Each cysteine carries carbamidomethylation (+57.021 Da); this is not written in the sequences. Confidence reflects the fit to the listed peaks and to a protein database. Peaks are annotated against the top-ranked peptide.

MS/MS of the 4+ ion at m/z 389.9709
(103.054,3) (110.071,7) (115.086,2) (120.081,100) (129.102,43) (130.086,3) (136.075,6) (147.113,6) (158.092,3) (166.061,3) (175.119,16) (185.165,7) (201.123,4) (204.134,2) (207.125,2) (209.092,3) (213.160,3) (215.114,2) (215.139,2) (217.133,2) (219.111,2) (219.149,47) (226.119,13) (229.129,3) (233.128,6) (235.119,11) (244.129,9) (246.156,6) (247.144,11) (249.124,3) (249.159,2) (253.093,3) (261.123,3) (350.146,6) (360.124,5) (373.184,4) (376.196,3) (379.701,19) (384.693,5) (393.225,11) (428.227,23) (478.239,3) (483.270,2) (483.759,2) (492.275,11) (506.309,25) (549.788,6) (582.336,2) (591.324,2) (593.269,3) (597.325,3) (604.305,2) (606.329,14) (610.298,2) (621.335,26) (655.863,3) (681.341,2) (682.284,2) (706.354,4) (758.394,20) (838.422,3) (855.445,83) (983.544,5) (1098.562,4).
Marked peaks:
mz,ion
175.119,y1
246.156,y2
393.225,y3
506.309,y4
621.335,y5
758.394,y6
379.701,y6 2+
855.445,y7
428.227,y7 2+
983.544,y8
492.275,y8 2+
1098.562,y9
549.788,y9 2+
606.329,y10 2+
655.863,y11 2+
247.144,b2
158.092,y1-NH3
376.196,y3-NH3
604.305,y5-NH3
838.422,y7-NH3
483.270,y8-H2O 2+
483.759,y8-NH3 2+
597.325,y10-H2O 2+
219.149,a2
185.165,VL-CO internal
207.125,PH-CO internal
213.160,VL internal
219.111,FA internal
235.119,PH internal
244.129,DK internal
253.093,HD internal
350.146,PHD internal
478.239,DKPH internal
610.298,PHDLF internal
110.071,imm(H)
120.081,imm(F)
Possible sequences:
  VFVLDKPHDLFAR (confidence 0.99)
Mods: none
Elemental formula: C74H113N19O18
Monoisotopic mass: 1555.8511 Da
Intensity explained: 78%
Measured neutral mass: 1555.854 Da
Stretches of unproven order: V1-F2

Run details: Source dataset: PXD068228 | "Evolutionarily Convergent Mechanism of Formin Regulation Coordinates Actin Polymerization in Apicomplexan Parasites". The biological material was derived from Toxoplasma gondii ME49. The sample: strain: ME49; extract: in-gel tryptic digest. Digestion was done with trypsin. Measured on Orbitrap Eclipse.